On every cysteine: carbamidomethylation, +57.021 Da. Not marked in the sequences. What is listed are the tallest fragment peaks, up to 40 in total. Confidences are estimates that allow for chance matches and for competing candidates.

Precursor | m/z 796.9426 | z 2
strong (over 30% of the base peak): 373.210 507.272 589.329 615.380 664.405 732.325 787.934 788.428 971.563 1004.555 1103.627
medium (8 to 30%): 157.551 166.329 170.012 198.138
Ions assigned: 589.33 y7, 788.43 y9 +QA, 1004.56 b9, 1103.63 b10 +V, 787.93 parent-H2O++
ID: RVVVSTYQAVSGAGAK
Reliability: weak, 60%
Neutral mass: 1591.871 Da

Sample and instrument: This one is from Aquifex aeolicus. Conditions of this sample: strain: VF5; material: cells; medium: SME mineral medium with thiosulfate under H2/CO2; time: late exponential phase; extract: total protein extract (5% SDS), S-Trap digestion. Digestion of the proteins employed trypsin. The instrument was Q Exactive, and the fragmentation method was HCD.